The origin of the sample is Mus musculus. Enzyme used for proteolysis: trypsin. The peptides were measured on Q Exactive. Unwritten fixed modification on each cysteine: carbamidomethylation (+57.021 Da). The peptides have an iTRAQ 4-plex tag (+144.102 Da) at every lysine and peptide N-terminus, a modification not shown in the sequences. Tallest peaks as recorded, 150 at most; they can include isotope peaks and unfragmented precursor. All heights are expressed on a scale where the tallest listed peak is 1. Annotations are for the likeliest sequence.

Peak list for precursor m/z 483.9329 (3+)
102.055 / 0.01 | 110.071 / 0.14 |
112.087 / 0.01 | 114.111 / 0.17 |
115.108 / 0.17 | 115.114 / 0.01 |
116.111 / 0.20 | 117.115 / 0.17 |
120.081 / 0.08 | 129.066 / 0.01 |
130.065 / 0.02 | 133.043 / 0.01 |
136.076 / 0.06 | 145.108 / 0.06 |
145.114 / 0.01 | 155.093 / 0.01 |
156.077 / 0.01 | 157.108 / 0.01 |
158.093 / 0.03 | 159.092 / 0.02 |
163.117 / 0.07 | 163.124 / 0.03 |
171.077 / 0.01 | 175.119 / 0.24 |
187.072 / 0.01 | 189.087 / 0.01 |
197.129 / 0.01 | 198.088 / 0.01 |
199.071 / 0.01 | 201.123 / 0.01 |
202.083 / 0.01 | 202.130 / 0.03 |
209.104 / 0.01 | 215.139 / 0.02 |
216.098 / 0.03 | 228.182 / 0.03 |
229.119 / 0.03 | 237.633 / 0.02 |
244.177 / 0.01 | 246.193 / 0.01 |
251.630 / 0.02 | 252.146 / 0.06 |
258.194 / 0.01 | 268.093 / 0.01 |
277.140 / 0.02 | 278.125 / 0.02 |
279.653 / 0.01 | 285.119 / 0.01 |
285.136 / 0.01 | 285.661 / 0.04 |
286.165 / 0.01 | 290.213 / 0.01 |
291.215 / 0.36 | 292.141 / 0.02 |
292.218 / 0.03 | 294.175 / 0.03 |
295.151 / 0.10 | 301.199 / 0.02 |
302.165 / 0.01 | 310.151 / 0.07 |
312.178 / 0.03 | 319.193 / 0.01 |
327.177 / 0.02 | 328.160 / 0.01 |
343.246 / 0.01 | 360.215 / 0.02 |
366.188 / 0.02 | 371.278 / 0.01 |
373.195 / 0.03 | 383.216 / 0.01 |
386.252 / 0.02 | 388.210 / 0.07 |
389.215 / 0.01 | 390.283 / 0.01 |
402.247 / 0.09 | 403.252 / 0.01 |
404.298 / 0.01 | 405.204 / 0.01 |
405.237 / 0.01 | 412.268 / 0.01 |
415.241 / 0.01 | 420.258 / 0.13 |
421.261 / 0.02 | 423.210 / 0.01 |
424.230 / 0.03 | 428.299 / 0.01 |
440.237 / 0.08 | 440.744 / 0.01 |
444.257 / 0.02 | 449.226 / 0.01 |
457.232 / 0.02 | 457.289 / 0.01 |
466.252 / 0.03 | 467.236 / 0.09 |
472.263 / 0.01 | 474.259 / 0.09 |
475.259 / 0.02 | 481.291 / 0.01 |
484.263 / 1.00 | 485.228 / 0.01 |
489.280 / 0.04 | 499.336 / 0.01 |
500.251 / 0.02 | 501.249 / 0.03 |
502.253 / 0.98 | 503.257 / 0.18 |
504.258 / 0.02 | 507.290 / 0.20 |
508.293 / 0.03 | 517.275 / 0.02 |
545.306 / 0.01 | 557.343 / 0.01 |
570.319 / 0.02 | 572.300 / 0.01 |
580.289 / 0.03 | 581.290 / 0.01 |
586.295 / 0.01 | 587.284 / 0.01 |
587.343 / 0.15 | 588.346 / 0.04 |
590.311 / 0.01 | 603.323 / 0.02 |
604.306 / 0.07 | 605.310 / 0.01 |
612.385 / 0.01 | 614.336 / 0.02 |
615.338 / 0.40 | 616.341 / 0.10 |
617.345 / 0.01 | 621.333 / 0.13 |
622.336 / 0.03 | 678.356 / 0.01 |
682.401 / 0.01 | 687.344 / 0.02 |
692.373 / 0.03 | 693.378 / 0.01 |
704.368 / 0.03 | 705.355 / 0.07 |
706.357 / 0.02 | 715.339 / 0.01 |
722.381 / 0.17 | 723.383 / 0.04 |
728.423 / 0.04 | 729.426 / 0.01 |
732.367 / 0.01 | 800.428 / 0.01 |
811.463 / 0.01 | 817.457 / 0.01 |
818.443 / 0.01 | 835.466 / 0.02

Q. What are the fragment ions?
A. 291.215: y1+ +K | 420.258: y2+ +E | 507.290: y3+ +S | 621.333: y4+ +N | 722.381: y5+ +T | 835.466: y6+ +L | 202.130: b1+ +G | 388.210: b2+ +W | 502.253: b3+ +N | 615.338: b4+ +I | 728.423: b5+ +L | 402.247: y2-H2O+ | 489.280: y3-H2O+ | 603.323: y4-H2O+ | 604.306: y4-NH3+ | 302.165: y4-H2O++ | 704.368: y5-H2O+ | 705.355: y5-NH3+ | 817.457: y6-H2O+ | 818.443: y6-NH3+ | 811.463: b6-H2O+ | 360.215: a2+ | 474.259: a3+ | 587.343: a4+ | 197.129: internal LT-H2O | 198.088: internal TN-H2O | 202.083: internal NS | 215.139: internal LT | 216.098: internal TN | 102.055: imm(E) | 159.092: imm(W) | 145.108: whole tag | 114.111: reporter ion | 115.108: reporter ion | 115.114: reporter ion | 116.111: reporter ion | 117.115: reporter ion | 292.218: y1+ iso1 | 389.215: b2+ iso1 | 403.252: y2-H2O+ iso1 | 421.261: y2+ iso1 | 475.259: a3+ iso1 | 503.257: b3+ iso1 | 504.258: b3+ iso2 | 508.293: y3+ iso1 | 588.346: a4+ iso1 | 605.310: y4-NH3+ iso1 | 616.341: b4+ iso1 | 617.345: b4+ iso2 | 622.336: y4+ iso1 | 706.357: y5-NH3+ iso1 | 723.383: y5+ iso1 | 729.426: b5+ iso1

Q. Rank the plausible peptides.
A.
1. GWNILTNSEK (0.90)

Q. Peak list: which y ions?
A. y1, y2, y3, y4, y5 and y6.

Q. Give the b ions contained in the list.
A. b1, b2, b3, b4 and b5.

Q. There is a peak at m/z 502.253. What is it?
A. Identity of m/z 502.253: b3+ - the first 3 residues (GWN), charge 1+.